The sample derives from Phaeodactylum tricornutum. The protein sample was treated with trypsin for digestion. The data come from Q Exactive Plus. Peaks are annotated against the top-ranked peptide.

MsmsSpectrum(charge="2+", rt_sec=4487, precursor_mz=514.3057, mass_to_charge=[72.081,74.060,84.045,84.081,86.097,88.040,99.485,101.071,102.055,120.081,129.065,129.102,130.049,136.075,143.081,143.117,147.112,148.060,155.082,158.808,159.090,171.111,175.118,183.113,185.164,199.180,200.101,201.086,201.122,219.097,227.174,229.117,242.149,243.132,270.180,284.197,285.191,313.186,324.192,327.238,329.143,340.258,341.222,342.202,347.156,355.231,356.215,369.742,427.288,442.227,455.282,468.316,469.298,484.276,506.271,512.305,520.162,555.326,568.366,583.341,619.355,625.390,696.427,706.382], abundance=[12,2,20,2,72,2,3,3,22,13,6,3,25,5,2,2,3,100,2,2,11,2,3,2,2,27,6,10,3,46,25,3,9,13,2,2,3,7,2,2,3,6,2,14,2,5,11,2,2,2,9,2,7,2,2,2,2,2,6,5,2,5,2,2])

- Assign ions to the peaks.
  immonium V at 72.08 | immonium E-H2O at 84.05 | immonium L/I at 86.10 | int(GA-CO) at 101.07 | immonium E at 102.06 | int(GA) at 129.07 | y1-H2O at 130.05 | int(AA) at 143.08 | int(LG-CO) at 143.12 | y1 at 148.06 | int(LG) at 171.11 | a2 at 199.18 | int(GAA) at 200.10 | y2-H2O at 201.09 | int(EV-CO) at 201.12 | y2 at 219.10 | b2 at 227.17 | int(EV) at 229.12 | int(LGA) at 242.15 | int(LE) at 243.13 | int(VLG) at 270.18 | int(LGAA) at 313.19 | int(LEV-H2O) at 324.19 | y4-H2O at 329.14 | b3 at 340.26 | int(LEV) at 342.20 | y4 at 347.16 | int(LLE) at 356.22 | y5-H2O at 442.23 | int(LLEV) at 455.28 | b4 at 469.30 | b5 at 568.37

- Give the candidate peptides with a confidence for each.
  ILLEVLGAAE
Certainty: 0.99
Other possibilities: nothing close

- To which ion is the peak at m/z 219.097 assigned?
  The m/z 219.097 peak is y2, meaning the last 2 residues (AE), charge 1+.

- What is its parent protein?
  Annexin (PHATR_44109, B5Y5D4), residues 321 to 330.